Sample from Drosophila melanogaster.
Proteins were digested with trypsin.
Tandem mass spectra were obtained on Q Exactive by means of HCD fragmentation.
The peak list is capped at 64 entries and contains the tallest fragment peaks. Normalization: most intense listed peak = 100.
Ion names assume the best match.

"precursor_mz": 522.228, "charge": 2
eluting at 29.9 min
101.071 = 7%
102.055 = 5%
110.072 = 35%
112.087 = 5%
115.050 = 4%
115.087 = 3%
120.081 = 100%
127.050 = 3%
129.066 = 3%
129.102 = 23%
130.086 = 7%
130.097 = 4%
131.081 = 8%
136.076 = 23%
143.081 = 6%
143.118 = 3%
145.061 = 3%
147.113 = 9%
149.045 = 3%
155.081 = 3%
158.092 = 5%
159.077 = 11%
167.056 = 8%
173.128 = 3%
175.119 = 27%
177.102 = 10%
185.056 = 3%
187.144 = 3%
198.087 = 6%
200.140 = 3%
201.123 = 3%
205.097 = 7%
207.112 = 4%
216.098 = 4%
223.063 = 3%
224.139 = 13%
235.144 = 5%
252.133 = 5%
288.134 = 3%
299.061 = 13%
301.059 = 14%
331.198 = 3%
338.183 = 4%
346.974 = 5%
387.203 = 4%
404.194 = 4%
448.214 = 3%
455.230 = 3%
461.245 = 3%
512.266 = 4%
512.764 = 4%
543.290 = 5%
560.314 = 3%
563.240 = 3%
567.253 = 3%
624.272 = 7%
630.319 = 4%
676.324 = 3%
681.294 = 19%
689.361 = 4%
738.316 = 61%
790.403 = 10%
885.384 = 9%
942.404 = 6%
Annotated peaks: y1 at 175.119; y4 at 567.253; y5 at 624.272; y6 at 681.294; y7 at 738.316; y8 at 885.384; y9 at 942.404; b2 at 159.077; y1-NH3 at 158.092; b3-H2O at 288.134; a2 at 131.081; int(GG) at 115.050; int(GF-CO) at 177.102; int(GF) at 205.097; imm. R-NH3 at 112.087; imm. F at 120.081; imm. Y at 136.076
Top hit: TGFGGGYNDR
Confidence in the match: almost certain, 99%
Mods: none | Elemental formula: C44H62N14O16 | Share of listed intensity explained: 53% | Bonds covered: 7 of 9 | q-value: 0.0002 | Protein match: Zinc finger Ran-binding domain-containing protein 2 (Dmel\CG3732, Q9W230)